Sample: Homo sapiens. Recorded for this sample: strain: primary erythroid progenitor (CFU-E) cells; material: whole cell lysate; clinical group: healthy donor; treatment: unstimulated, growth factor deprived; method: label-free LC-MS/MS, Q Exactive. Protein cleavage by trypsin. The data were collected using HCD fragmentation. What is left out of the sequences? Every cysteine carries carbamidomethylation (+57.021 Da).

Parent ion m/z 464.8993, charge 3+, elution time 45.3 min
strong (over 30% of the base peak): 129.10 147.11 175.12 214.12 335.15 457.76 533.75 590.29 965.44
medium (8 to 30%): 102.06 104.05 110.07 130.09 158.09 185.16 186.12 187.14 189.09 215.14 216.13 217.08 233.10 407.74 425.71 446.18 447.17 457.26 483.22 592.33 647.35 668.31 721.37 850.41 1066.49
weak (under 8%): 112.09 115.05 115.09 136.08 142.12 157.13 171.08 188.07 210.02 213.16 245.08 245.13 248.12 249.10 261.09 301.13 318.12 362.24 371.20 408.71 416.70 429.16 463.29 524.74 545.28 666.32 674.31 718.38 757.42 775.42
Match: GGVITDEEETSKK 0.99
Modified residues: none
Chemical formula: C57H97N15O25
Error: -1.4 ppm
Share of listed intensity explained: 48%
From protein: DNA polymerase epsilon catalytic subunit A (POLE, Q07864)
Precursor neutral mass: 1391.676 Da
Annotated peaks: immonium E at 102.06, b2 at 115.05, y1-H2O at 129.10, y1-NH3 at 130.09, y1 at 147.11, a3 at 186.12, b3 at 214.12, y3 at 362.24, y7-H2O++ at 416.70, y7++ at 425.71, internal-EETS at 447.17, y4 at 463.29, y8++ at 483.22, y9-H2O++ at 524.74, y9++ at 533.75, y10++ at 590.29, y5 at 592.33, y6 at 721.37, y7 at 850.41, y8 at 965.44, y9 at 1066.49